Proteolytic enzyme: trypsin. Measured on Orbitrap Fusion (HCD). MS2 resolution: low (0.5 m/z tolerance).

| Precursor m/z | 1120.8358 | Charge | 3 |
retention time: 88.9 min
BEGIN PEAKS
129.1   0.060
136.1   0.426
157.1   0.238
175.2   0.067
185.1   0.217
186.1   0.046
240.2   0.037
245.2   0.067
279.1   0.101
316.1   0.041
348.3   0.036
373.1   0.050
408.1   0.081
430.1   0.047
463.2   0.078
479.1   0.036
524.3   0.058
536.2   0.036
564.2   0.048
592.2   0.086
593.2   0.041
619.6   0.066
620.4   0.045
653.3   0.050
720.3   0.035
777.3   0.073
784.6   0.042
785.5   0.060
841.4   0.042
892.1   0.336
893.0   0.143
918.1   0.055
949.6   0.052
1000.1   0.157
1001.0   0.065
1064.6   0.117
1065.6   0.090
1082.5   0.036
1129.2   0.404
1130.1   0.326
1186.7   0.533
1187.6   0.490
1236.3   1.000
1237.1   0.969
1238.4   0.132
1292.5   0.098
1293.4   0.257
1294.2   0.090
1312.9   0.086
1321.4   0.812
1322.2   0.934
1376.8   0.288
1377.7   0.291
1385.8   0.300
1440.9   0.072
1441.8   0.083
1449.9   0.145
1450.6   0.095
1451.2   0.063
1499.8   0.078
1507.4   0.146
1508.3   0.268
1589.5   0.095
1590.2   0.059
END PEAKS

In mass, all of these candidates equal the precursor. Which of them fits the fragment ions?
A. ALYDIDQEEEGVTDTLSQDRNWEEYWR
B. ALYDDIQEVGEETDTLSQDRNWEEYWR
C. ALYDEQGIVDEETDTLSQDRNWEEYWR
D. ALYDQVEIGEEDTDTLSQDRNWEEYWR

Final answer: C, ALYDEQGIVDEETDTLSQDRNWEEYWR. Matched ions (b and y): 16 for A, 18 for B, 25 for C and 18 for D.

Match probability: 0.99
Ions assigned: 136.1 = Imm-Y, 157.1 = a2 or y1-H2O, 175.2 = y1, 185.1 = b2, 348.3 = b3, 463.2 = b4, 524.3 = y3, 592.2 = b5, 593.2 = b5 isotope, 653.3 = y4, 720.3 = b6, 777.3 = b7, 841.4 = y12 2+, 892.1 = y13 2+, 949.6 = y14 2+, 1000.1 = y15 2+, 1064.6 = y16 2+, 1082.5 = y7, 1129.2 = y17 2+, 1186.7 = y18 2+, 1236.3 = y19 2+, 1292.5 = y20 2+, 1321.4 = y21 2+, 1449.9 = y23 2+, 1507.4 = y24 2+